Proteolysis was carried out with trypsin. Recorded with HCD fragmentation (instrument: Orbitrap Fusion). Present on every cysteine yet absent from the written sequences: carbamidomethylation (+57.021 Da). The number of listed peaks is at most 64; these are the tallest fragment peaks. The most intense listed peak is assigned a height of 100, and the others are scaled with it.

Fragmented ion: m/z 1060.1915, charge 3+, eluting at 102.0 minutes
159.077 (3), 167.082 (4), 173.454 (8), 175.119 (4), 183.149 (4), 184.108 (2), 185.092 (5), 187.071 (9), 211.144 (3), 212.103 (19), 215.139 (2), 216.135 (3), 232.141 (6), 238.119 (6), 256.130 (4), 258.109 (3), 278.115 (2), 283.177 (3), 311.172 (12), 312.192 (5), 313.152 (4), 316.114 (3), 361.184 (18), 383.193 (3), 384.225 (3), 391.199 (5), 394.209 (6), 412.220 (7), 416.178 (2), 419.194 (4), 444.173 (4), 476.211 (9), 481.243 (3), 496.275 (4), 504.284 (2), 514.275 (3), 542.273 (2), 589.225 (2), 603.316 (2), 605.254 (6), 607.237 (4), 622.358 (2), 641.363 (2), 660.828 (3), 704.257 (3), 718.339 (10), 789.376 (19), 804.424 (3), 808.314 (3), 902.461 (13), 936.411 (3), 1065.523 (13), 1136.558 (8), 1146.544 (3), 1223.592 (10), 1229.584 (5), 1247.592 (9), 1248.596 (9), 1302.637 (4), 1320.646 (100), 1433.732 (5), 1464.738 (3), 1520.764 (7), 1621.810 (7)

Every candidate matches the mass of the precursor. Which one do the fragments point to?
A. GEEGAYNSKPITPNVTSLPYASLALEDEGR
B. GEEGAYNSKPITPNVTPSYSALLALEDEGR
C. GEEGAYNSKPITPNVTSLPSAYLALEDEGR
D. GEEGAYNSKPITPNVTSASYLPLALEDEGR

C fits best.

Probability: 99%
Explained peaks: y(12) 1320.646, y(7) 789.376, int. PN 212.103, y(3) 361.184, y(8) 902.461, y(9) 1065.523, int. PNV 311.172, y(6) 718.339, y(11) 1223.592, b(12) 13C 1248.596, y(4) 476.211, b(2) 187.071, b(12) 1247.592, y(10) 1136.558, y(15) 1621.810, int. TPNV 412.220, y(14) 1520.764, y(5) 605.254, y(2) 232.141, int. PSA-H2O 238.119, int. PIT 312.192, y(13) 1433.732, b(12)-H2O 1229.584, int. PS 185.092, int. PSA 256.130, int. PSAY 419.194, y(12)-H2O 1302.637, int. PI-CO 183.149, int. TPN 313.152, b(5) 444.173, y(1) 175.119, b(6) 607.237, int. PS-H2O 167.082, y(12)^2+ 660.828, b(3) 316.114, b(11) 1146.544, a(2) 159.077, int. PI 211.144, b(9) 936.411, b(8) 808.314, b(7)-NH3 704.257, int. EGA 258.109, int. SK 216.135, int. PITPNV 622.358, int. PSAYLA 603.316, int. IT 215.139, a(5) 416.178, int. YN 278.115, b(6)-H2O 589.225, int. PN-CO 184.108